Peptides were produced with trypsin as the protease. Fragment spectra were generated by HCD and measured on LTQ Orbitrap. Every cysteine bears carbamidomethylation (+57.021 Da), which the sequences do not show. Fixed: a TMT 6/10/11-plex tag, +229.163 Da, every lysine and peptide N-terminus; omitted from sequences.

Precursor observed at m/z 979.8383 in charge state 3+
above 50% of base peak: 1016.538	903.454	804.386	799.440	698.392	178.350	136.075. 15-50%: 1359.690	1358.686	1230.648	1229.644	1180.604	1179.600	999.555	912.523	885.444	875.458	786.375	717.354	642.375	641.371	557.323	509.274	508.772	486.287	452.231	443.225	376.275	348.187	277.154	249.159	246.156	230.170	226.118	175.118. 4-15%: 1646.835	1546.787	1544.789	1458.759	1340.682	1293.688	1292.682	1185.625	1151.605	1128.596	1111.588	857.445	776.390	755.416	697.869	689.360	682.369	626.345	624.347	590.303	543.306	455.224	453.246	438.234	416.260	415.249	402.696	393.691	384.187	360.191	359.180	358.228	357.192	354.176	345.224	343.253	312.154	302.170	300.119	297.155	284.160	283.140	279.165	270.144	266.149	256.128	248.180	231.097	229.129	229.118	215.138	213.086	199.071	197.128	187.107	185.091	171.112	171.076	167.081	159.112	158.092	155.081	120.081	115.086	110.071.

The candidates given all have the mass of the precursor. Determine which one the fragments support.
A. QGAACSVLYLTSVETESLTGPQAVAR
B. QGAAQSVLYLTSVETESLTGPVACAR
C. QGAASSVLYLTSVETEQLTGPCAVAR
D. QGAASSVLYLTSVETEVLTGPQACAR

(A)

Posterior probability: 99%
Explained peaks: 136.08 (immonium Y); 155.08 (int(GP)); 158.09 (y1-NH3); 159.11 (int(SV-CO)); 171.11 (int(AV)); 175.12 (y1); 187.11 (int(SV)); 197.13 (int(LT-H2O)); 213.09 (int(ET-H2O)); 215.14 (int(LT)); 226.12 (int(PQ)); 229.12 (int(VE)); 229.13 (y2-NH3); 230.17 (intact tag); 231.10 (int(ET)); 246.16 (y2); 249.16 (int(LY-CO)); 256.13 (int(TGP)); 277.15 (int(LY)); 283.14 (int(GPQ)); 284.16 (int(LTS-H2O)); 297.16 (int(PQA)); 302.17 (int(LTS)); 345.22 (y3); 354.18 (int(GPQA)); 358.23 (b1); 384.19 (int(TGPQ)); 415.25 (b2); 416.26 (y4); 486.29 (b3); 557.32 (b4); 624.35 (y6-NH3); 641.37 (y6); 689.36 (a5); 698.39 (y7); 717.35 (b5); 776.39 (a6); 786.38 (b6-H2O); 799.44 (y8); 804.39 (b6); 875.46 (a7); 885.44 (b7-H2O); 903.45 (b7); 912.52 (y9); 999.56 (y10); 1016.54 (b8); 1128.60 (y11); 1151.61 (a9); 1179.60 (b9); 1180.60 (b9 iso1); 1229.64 (y12); 1230.65 (y12 iso1); 1292.68 (b10); 1293.69 (b10 iso1); 1340.68 (y13-H2O); 1358.69 (y13); 1359.69 (y13 iso1); 1544.79 (y15)